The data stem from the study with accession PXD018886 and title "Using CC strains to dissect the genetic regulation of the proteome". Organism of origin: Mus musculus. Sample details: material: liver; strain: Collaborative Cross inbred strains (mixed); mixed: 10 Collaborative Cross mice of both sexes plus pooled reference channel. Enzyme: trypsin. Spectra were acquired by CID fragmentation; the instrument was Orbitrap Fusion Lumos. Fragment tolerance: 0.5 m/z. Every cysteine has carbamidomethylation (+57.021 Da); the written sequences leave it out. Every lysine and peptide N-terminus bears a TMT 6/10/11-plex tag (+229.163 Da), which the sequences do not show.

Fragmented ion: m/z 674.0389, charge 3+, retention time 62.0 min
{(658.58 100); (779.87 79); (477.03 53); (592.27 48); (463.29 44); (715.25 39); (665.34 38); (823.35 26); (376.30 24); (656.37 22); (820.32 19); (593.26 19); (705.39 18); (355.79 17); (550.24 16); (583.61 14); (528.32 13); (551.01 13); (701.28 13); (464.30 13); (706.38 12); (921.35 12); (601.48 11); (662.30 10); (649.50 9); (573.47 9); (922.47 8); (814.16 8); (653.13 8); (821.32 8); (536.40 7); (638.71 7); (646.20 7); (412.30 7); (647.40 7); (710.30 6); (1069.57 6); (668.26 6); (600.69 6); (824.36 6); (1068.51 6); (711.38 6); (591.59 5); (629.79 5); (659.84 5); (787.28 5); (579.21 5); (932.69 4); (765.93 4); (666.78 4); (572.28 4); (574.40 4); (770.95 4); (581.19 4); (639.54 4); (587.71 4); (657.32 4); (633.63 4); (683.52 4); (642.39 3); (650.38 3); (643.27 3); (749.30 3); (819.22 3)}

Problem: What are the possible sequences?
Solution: ETLHLEFTDLESK
Match confidence: 99%

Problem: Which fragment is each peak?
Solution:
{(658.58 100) [b9++]; (779.87 79) [b11++]; (477.03 53) [b6++]; (592.27 48) [y3+]; (463.29 44) [y2+]; (715.25 39) [b10++]; (665.34 38) [n/a]; (823.35 26) [b5+]; (376.30 24) [y1+]; (656.37 22) [n/a]; (820.32 19) [y5+]; (593.26 19) [y3+ 13C]; (705.39 18) [y4+]; (355.79 17) [b4++]; (550.24 16) [b7++]; (583.61 14) [n/a]; (528.32 13) [n/a]; (551.01 13) [n/a]; (701.28 13) [n/a]; (464.30 13) [y2+ 13C]; (706.38 12) [n/a]; (921.35 12) [y6+]; (601.48 11) [n/a]; (662.30 10) [n/a]; (649.50 9) [b9-H2O++]; (573.47 9) [b3+]; (922.47 8) [y6+ 13C]; (814.16 8) [n/a]; (653.13 8) [n/a]; (821.32 8) [y5+ 13C]; (536.40 7) [n/a]; (638.71 7) [n/a]; (646.20 7) [n/a]; (412.30 7) [n/a]; (647.40 7) [n/a]; (710.30 6) [b4+]; (1069.57 6) [n/a]; (668.26 6) [n/a]; (600.69 6) [n/a]; (824.36 6) [b5+ 13C]; (1068.51 6) [y7+]; (711.38 6) [n/a]; (591.59 5) [n/a]; (629.79 5) [n/a]; (659.84 5) [n/a]; (787.28 5) [n/a]; (579.21 5) [n/a]; (932.69 4) [n/a]; (765.93 4) [n/a]; (666.78 4) [n/a]; (572.28 4) [n/a]; (574.40 4) [b3+ 13C]; (770.95 4) [n/a]; (581.19 4) [n/a]; (639.54 4) [n/a]; (587.71 4) [n/a]; (657.32 4) [n/a]; (633.63 4) [n/a]; (683.52 4) [n/a]; (642.39 3) [n/a]; (650.38 3) [n/a]; (643.27 3) [n/a]; (749.30 3) [n/a]; (819.22 3) [n/a]}